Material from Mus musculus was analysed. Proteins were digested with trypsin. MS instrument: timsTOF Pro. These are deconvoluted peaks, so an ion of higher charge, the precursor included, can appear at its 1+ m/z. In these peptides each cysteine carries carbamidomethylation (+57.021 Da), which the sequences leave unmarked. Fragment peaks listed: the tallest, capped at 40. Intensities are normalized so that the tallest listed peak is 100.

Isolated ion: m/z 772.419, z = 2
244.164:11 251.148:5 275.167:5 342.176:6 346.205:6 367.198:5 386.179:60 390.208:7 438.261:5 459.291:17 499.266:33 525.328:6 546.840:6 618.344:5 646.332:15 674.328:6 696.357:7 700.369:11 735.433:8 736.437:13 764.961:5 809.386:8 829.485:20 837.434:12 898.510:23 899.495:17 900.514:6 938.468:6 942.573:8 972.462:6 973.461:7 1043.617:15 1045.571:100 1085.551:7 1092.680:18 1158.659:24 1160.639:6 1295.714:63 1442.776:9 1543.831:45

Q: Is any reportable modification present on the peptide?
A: The answer is no.

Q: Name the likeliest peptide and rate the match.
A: TFHIFYYLLAGAK (near certain)

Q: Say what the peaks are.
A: y(3) at 275.17, y(4) at 346.21, y(5) at 459.29, y(7) at 735.43, y(8) at 898.51, y(9) at 1045.57, y(10) at 1158.66, y(11) at 1295.71, y(12) at 1442.78, b(3) at 386.18, b(4) at 499.27, b(5) at 646.33, b(6) at 809.39, b(7) at 972.46, b(8) at 1085.55, prec at 1543.83, int. HI at 251.15, b(7) isotope at 973.46